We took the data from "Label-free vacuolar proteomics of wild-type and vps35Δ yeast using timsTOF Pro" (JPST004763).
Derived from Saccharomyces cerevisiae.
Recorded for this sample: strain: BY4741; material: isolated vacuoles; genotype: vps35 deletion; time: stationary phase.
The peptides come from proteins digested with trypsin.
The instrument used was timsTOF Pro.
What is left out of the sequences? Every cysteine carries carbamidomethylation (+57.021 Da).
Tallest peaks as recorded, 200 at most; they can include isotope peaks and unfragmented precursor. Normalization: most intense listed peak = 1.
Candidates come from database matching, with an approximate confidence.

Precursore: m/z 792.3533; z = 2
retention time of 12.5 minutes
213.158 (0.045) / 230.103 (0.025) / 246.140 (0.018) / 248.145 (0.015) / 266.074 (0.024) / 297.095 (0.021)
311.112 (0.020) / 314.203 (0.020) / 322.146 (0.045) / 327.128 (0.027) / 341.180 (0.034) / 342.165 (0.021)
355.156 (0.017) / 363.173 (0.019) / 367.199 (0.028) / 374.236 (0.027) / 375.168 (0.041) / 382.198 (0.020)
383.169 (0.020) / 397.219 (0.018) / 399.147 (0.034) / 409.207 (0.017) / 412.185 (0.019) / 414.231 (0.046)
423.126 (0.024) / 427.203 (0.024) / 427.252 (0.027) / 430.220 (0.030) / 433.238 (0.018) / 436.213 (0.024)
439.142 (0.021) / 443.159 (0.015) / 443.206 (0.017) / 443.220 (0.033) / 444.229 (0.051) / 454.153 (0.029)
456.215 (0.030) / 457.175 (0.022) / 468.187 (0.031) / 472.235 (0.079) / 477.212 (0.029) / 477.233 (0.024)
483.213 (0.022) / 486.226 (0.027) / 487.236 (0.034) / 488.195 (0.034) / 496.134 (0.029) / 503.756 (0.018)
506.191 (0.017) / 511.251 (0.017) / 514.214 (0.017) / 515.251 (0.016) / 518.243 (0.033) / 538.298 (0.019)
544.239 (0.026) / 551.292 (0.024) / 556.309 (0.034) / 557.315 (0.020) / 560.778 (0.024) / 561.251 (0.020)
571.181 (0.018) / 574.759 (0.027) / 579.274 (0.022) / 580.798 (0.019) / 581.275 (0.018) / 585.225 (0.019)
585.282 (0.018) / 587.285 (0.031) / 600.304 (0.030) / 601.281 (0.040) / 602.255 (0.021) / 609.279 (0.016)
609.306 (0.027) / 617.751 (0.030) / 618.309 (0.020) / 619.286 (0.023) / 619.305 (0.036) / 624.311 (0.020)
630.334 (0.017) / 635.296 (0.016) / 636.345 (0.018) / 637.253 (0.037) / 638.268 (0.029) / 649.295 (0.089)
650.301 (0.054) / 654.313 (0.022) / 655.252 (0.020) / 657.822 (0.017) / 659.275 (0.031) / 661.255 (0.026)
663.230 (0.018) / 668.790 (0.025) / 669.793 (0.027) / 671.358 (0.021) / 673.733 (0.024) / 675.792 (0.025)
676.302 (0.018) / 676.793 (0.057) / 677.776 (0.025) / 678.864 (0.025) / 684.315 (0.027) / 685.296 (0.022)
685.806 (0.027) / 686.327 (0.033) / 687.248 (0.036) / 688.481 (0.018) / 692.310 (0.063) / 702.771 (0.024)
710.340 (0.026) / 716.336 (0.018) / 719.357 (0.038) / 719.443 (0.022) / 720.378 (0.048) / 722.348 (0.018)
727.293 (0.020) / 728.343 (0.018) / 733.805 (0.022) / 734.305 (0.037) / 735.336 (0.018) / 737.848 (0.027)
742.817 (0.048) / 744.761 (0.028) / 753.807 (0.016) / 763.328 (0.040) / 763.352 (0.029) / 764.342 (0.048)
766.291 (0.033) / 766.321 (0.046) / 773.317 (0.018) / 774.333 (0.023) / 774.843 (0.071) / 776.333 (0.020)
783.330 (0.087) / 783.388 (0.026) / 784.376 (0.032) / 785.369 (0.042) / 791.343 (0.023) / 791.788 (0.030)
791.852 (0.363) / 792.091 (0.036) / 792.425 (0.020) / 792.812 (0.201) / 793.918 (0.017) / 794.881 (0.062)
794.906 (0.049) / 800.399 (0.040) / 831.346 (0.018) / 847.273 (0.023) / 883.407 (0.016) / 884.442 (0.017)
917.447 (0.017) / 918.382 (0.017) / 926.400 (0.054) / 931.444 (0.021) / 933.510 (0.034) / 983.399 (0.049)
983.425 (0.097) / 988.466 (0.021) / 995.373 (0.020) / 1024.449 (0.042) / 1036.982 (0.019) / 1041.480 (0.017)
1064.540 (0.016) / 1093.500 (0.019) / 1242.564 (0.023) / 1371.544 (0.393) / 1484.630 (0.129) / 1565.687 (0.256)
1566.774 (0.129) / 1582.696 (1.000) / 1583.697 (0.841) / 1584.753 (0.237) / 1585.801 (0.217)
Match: VLSGDEGYNEDMVR
How sure: confident, 99%
Could also be: none found
Monoisotopic mass: 1582.6933 Da; Mass error: -0.8 ppm; Species: Saccharomyces cerevisiae; Measured neutral mass: 1582.692 Da; Order not shown by the fragments: S3-D5, Y8-N9, E10-R14
Assigned peaks: 649.30 -> y(5), 926.40 -> y(7), 983.43 -> y(8), 1371.54 -> y(12), 1484.63 -> y(13), 742.82 -> y(13)²⁺, 213.16 -> b(2), 472.24 -> b(5), 601.28 -> b(6), 483.21 -> y(8)-H2O²⁺, 733.81 -> y(13)-H2O²⁺, 734.31 -> y(13)-NH3²⁺, 918.38 -> b(9)-NH3, 1583.70 -> precursor, 650.30 -> y(5) M+1